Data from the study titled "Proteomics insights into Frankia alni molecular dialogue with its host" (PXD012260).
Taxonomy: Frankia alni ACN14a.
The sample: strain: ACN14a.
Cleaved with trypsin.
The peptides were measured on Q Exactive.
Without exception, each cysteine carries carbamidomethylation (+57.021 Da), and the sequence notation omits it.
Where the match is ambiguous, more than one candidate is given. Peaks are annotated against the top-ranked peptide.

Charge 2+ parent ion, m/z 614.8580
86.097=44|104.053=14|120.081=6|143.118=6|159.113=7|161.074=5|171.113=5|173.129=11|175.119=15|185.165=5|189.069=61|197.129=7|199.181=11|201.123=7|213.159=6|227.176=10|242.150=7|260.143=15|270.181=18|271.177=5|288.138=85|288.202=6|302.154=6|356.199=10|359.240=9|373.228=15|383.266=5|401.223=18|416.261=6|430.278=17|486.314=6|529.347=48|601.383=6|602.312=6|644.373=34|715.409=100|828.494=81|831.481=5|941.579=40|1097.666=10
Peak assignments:
imm(L/I): 86.10
imm(M): 104.05
VA-CO internal: 143.12
a2: 161.07
VA internal: 171.11
VL-CO internal: 185.17
b2: 189.07
LL-CO internal: 199.18
VL internal: 213.16
LL internal: 227.18
VAA internal: 242.15
a3: 260.14
GVL internal: 270.18
y2-NH3: 271.18
b3: 288.14
y2: 288.20
y3: 359.24
a4: 373.23
GVLL internal: 383.27
b4: 401.22
y4: 430.28
y5: 529.35
y6: 644.37
y7: 715.41
y8: 828.49
y9: 941.58
y11: 1097.67
Peptide: MGVLLADVAARL
Assignment confidence: high, 99%
Not ruled out: none
Modifications: none
Monoisotopic mass: 1227.7009 Da
Precursor error: +0.4 ppm
Cleavages seen: 10 of 11
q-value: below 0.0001
Protein's organism: Frankia alni